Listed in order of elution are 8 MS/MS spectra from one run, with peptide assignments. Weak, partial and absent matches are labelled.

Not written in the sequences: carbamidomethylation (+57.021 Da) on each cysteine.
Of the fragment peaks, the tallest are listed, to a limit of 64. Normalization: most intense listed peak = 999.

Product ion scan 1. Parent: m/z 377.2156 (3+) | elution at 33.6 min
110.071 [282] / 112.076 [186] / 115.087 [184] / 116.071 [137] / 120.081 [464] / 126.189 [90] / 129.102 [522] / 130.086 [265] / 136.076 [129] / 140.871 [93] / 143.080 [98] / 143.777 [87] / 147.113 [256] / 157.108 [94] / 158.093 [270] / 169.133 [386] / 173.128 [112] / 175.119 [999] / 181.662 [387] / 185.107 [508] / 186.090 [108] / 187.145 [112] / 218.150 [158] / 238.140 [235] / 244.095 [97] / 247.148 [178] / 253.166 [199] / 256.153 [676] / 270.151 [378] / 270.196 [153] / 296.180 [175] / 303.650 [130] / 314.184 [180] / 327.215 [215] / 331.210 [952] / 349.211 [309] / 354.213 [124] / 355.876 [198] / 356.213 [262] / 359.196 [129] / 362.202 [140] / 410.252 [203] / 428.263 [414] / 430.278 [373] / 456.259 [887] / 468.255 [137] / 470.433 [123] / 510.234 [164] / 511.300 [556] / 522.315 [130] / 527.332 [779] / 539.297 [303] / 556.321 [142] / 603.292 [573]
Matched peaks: y1 = 147.113, y2 = 218.150, b2 = 270.196, b3 = 327.215, b4 = 428.263, b6 = 556.321, y1-H2O = 129.102, y1-NH3 = 130.086, b2-NH3 = 253.166, b4-H2O = 410.252, b6-NH3 = 539.297, b6-NH3++ = 270.151
First choice: RLGTAGDQLAK - 99%
Molecular formula: C47H84N16O16
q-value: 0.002
Protein match: Uncharacterized protein Rv2000 (Rv2000, P9WLN7)
Protein's organism: Mycobacterium tuberculosis

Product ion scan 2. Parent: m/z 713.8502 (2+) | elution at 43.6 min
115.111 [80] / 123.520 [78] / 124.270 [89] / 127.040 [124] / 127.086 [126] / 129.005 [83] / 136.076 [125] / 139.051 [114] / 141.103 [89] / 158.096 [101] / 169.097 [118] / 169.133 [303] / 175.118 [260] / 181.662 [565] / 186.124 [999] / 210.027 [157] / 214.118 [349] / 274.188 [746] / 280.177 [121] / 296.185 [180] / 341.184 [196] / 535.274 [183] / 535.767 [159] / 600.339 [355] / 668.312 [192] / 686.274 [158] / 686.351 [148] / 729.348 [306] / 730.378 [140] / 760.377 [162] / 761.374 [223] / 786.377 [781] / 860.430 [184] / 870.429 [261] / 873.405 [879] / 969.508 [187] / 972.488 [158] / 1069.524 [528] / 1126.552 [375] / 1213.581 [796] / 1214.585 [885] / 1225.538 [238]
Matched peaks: y1 = 175.118, y2 = 274.188, y6 = 729.348, y7 = 786.377, y8 = 873.405, y9 = 972.488, y10 = 1069.524, y10++ = 535.274, y11 = 1126.552, y12 = 1213.581, b2 = 214.118, a2 = 186.124, int. VSGP = 341.184, y12 M+1 = 1214.585
First choice: NVSGPVSGPNEDVR - 99%
Molecular formula: C58H95N19O23
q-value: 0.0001
Protein match: Cobalamin biosynthesis protein CobIJ (cobIJ, P9WGB3)
Protein's organism: Mycobacterium tuberculosis

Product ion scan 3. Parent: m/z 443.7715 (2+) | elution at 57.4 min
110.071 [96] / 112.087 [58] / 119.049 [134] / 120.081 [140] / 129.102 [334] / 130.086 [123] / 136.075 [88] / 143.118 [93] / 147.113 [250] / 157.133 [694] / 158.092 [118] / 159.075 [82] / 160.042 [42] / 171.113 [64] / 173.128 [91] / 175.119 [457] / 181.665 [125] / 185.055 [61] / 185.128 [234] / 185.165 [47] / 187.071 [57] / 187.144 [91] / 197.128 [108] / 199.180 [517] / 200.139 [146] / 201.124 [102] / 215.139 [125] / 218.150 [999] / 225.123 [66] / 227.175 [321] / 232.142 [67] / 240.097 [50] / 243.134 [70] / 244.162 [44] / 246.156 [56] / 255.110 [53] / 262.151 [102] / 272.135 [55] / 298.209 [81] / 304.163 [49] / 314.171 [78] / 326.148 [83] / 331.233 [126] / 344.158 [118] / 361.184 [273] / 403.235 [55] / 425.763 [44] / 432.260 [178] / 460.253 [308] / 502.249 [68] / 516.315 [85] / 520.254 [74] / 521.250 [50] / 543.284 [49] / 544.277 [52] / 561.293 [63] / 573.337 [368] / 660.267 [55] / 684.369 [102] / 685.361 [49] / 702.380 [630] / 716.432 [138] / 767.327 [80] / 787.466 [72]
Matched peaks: y1 = 175.119, y2 = 304.163, y3 = 403.235, y4 = 516.315, y6 = 716.432, y7 = 787.466, b2 = 171.113, y1-NH3 = 158.092, a2 = 143.118, immonium R-NH3 = 112.087
First choice: VASILVER - 80%; alternatively TVIGLVER - 10%
More than one peptide fits the precursor and some of the fragments.
Probable co-eluting peptide: ALELVGER (2+), giving b2 = 185.128, b3 = 314.171, y3 = 361.184, y4 = 460.253, y5 = 573.337, y6 = 702.380

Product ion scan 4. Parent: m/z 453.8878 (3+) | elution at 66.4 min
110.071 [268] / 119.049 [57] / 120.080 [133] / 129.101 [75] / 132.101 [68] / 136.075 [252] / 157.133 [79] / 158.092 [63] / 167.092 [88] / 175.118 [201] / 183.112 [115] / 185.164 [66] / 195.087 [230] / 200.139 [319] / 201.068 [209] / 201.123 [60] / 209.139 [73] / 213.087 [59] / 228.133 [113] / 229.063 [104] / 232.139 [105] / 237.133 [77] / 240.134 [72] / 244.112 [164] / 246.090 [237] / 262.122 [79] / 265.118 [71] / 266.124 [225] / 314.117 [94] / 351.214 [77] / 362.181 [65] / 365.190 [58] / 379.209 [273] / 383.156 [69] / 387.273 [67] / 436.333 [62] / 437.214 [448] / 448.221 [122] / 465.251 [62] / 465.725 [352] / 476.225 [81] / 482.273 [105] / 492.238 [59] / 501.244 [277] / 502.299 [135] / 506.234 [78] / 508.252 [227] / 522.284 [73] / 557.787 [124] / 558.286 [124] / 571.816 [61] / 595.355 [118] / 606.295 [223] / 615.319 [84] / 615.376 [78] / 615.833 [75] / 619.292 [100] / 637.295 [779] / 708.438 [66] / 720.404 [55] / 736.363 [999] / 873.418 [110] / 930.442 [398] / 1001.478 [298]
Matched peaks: y1 = 175.118, y2 = 232.139, y3 = 379.209, y4 = 508.252, y5 = 637.295, y6 = 736.363, y7 = 873.418, y7++ = 437.214, y8 = 930.442, y8++ = 465.725, y9 = 1001.478, y9++ = 501.244, y10++ = 557.787, b2 = 246.090, b7++ = 362.181, y1-NH3 = 158.092, y9-H2O++ = 492.238, y11-NH3++ = 606.295, b2-NH3 = 229.063, int. GH-CO = 167.092, int. GH = 195.087, int. NL-CO = 200.139, int. HV-CO = 209.139, int. NL = 228.133, int. HV = 237.133, int. AGH = 266.124, int. AGHV = 365.190, immonium H = 110.071, immonium F = 120.080, y10++ M+1 = 558.286
First choice: MNLAGHVEEFGR - 99%
Molecular formula: C58H90N18O18S
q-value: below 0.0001
Protein match: Phosphoribosylformylglycinamidine cyclo-ligase (purM, I6Y4V6)
Protein's organism: Mycobacterium tuberculosis

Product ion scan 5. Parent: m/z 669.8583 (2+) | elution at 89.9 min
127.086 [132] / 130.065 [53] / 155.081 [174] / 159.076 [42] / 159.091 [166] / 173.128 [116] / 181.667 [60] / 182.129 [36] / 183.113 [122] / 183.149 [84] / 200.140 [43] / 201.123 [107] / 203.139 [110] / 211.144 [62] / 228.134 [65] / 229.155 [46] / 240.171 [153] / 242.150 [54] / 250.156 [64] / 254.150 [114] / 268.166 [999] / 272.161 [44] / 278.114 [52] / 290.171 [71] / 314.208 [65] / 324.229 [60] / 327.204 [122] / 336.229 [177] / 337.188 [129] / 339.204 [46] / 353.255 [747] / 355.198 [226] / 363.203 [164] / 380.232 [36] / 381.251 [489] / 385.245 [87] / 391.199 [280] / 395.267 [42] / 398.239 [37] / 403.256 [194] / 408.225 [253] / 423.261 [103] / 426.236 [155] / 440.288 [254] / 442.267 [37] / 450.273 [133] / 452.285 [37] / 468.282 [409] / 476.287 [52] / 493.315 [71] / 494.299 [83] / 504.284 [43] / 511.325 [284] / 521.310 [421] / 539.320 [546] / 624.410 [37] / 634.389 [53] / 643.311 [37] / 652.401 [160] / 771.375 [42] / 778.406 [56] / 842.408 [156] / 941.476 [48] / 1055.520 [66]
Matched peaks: y5 = 643.311, y6 = 771.375, y7 = 842.408, y8 = 941.476, y9 = 1055.520, b4 = 398.239, y7-CH4SO = 778.406, b4-H2O = 380.232
First choice: GLINVAQFTM[Oxidation]TK - 90%
Molecular formula: C59H99N15O18S
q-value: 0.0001
Protein match: Mycolic acid methyltransferase MmaA1 (mmaA1, P9WPB1)
Protein's organism: Mycobacterium tuberculosis

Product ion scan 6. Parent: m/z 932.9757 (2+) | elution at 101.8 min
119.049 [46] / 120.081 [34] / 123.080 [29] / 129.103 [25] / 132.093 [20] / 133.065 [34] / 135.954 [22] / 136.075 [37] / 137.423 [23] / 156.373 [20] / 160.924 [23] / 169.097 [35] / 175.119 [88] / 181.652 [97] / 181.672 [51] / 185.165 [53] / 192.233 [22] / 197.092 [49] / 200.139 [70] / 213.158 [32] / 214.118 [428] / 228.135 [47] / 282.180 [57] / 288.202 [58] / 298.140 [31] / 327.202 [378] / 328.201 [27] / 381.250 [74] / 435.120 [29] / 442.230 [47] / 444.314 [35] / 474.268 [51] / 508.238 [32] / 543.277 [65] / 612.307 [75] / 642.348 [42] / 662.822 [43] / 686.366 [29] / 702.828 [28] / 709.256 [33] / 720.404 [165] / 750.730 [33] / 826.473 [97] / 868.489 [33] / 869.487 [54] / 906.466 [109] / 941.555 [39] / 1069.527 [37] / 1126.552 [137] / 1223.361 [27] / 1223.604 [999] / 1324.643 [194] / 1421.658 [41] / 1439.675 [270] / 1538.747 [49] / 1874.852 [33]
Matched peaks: y1 = 175.119, y2 = 288.202, y4 = 474.268, y6 = 720.404, y8 = 906.466, y9 = 1069.527, y10 = 1126.552, y11 = 1223.604, y11++ = 612.307, y12 = 1324.643, y13 = 1439.675, y14 = 1538.747, b2 = 214.118, b3 = 327.202, b6 = 642.348, y13-H2O = 1421.658, b2-NH3 = 197.092, int. LV-CO = 185.165, int. NL-CO = 200.139, int. LV = 213.158, int. NL = 228.135, int. NLVD = 442.230, immonium F = 120.081, immonium Y = 136.075
First choice: VNLVDTPGYADFVGELR - 99%
Molecular formula: C84H129N21O27
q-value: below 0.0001
Protein match: Elongation factor G-like protein (Rv0120c, P9WNM9)
Protein's organism: Mycobacterium tuberculosis

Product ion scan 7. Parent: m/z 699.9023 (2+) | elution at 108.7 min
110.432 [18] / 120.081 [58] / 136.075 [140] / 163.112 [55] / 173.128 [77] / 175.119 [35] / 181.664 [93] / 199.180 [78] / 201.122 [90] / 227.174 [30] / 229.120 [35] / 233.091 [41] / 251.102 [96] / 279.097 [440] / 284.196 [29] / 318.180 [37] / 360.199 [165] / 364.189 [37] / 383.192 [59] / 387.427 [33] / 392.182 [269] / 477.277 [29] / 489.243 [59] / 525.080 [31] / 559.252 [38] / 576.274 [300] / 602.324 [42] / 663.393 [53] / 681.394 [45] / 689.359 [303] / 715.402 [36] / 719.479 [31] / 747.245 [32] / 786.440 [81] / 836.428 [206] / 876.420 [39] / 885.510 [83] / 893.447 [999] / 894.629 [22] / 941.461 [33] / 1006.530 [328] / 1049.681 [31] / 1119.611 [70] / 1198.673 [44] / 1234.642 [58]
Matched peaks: y1 = 175.119, y6 = 602.324, y7 = 715.402, y8 = 786.440, y9 = 885.510, y12 = 1198.673, b2 = 201.122, b4-H2O = 383.192, a2 = 173.128
First choice: TVAELVAIAEGIGR - 90%
Molecular formula: C61H107N17O20
Probable co-eluting peptide: YDLLGFLSEGAGR (2+), giving b2 = 279.097, y4 = 360.199, b3 = 392.182, y5 = 489.243, y6 = 576.274, y7 = 689.359, y8 = 836.428, y9 = 893.447, y10 = 1006.530, y11 = 1119.611, y12 = 1234.642

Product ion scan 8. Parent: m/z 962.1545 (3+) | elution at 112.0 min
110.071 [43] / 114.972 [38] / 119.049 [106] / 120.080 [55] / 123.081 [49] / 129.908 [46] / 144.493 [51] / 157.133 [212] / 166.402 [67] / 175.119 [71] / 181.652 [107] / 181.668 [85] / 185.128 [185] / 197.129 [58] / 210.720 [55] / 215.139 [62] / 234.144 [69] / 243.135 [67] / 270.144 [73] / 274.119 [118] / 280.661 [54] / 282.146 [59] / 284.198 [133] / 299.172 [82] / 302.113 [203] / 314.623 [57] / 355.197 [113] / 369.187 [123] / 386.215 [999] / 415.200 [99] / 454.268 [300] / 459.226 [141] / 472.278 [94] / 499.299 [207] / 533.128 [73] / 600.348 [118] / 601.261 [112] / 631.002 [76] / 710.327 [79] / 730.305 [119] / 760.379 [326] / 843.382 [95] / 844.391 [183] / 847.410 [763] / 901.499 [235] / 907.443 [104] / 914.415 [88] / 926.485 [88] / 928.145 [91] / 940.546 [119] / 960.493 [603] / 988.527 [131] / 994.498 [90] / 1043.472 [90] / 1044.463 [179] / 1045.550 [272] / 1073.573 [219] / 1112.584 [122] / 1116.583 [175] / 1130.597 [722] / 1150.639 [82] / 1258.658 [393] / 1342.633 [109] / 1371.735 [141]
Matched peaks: y2 = 234.144, y9 = 901.499, y10 = 988.527, y11 = 1045.550, y12 = 1116.583, b2 = 302.113, b3 = 415.200, b5 = 601.261, b6 = 730.305, b7 = 843.382, b8 = 914.415, b9 = 1043.472, a2 = 274.119
First choice: DWLDAELAEPSVTVLEAGSPDLAVATSK - 90%
Molecular formula: C127H202N30O46
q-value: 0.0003
Protein match: Exopolyphosphatase 1 (ppx1, P9WHV5)
Protein's organism: Mycobacterium tuberculosis

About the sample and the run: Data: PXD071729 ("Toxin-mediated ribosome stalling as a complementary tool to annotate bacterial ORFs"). Origin (species): Mycobacterium tuberculosis H37Rv. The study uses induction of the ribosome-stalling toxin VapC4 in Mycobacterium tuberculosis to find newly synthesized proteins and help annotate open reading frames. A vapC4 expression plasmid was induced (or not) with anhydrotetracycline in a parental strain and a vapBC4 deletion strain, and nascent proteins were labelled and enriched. Proteins were digested with trypsin. The peptides were measured on Orbitrap Eclipse.